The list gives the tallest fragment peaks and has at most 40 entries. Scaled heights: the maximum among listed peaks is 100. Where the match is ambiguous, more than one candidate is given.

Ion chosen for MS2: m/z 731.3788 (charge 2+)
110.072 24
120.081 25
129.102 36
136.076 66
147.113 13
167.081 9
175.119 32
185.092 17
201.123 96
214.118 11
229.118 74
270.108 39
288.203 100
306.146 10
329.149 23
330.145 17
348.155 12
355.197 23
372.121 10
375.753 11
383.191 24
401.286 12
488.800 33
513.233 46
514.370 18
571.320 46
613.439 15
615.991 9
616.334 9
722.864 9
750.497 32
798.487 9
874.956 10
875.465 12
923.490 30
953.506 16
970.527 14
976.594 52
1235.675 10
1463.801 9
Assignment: C(pyrocam)EVNPEHVILLR (more likely than not, 70%)
Precursor neutral mass: 1460.743 Da
Peak assignments:
110.072 → Imm-H
175.119 → y1
288.203 → y2
372.121 → b3
375.753 → y6 2+
401.286 → y3
488.800 → y8 2+
514.370 → y4
613.439 → y5
722.864 → parent-NH3 2+
750.497 → y6
976.594 → y8

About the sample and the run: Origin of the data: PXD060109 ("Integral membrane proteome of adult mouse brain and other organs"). Sample from Mus musculus. Conditions of this sample: genotype: wild type; material: skeletal muscle; extract: integral membrane fraction (carbonate-extracted); time: adult. Proteins were cut into peptides with trypsin.